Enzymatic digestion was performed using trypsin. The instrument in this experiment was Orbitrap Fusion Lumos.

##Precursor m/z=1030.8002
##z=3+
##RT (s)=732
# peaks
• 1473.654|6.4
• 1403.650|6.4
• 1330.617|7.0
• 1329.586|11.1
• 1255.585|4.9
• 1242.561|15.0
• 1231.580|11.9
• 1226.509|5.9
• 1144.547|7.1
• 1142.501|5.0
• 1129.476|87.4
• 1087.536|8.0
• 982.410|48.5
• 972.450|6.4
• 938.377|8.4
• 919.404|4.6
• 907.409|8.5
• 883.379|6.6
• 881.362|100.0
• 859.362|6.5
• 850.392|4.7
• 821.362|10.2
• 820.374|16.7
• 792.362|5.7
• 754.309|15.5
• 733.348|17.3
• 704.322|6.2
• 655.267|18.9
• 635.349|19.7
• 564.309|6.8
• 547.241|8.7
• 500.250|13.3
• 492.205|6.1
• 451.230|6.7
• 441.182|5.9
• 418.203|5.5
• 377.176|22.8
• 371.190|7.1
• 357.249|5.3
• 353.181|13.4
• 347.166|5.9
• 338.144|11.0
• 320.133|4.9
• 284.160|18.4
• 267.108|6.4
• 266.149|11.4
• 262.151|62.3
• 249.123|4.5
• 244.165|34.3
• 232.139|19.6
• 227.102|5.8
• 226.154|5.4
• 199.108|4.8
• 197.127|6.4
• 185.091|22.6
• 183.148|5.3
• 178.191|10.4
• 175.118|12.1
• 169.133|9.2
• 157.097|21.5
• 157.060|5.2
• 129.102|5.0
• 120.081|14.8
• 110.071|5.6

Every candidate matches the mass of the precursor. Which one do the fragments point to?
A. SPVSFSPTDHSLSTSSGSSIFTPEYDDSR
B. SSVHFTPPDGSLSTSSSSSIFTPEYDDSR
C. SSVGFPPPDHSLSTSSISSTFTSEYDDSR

A

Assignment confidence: 99%
Explained peaks:
881.362: y7
1129.476: y9
262.151: y2
982.410: y8
377.176: y3
185.091: b2
157.097: a2
655.267: y5
284.160: b3
1242.561: y10
120.081: F immonium
353.181: b4-H2O
500.250: b5-H2O
175.118: y1
266.149: b3-H2O
1329.586: y11
169.133: internal PV-CO
371.190: b4
972.450: b20-H2O^2+
1473.654: y13
197.127: internal PV
492.205: y4
441.182: y7^2+
227.102: internal PE
110.071: H immonium
1142.501: b11
1255.585: b12
199.108: internal PT
249.123: internal FT